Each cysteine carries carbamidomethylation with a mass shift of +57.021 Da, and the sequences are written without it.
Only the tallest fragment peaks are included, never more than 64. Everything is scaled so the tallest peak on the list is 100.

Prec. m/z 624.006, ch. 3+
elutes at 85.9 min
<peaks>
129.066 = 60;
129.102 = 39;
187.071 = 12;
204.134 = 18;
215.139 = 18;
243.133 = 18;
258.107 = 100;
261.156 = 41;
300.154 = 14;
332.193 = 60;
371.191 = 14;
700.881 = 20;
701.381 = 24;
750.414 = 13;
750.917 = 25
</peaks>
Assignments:
ion	m/z
y2 +GK	204.134
y3 +G	261.156
y4 +A	332.193
y15++	700.881
y16++ +V	750.414
b2 +AG	129.066
b3 +E	258.107
b4 +L	371.191
y1-H2O	129.102
int GE	187.071
int TL	215.139
int EL	243.133
int GEL	300.154
y15++ isotope	701.381
Interpretation: AGELVDDAVGRGATLLAGGK
Match confidence: highly likely, 90%
Molecular formula: C79H136N24O28
Calculated mass: 1868.9956 Da
Share of listed intensity explained: 95%
Bonds covered: 7 of 19
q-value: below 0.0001
Source protein: NAD-dependent succinate-semialdehyde dehydrogenase (NMQ05_14295, A0ACD4B3R4)
Position in protein: 345-364
Order not fixed by the main ion series: A1-G2, D6-L16, G19-K20

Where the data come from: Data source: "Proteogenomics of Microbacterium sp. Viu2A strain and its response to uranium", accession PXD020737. Source species: Microbacterium sp. Experimental condition: strain: Viu2A. Proteins were cut into peptides with trypsin. Spectrometer: Q Exactive HF.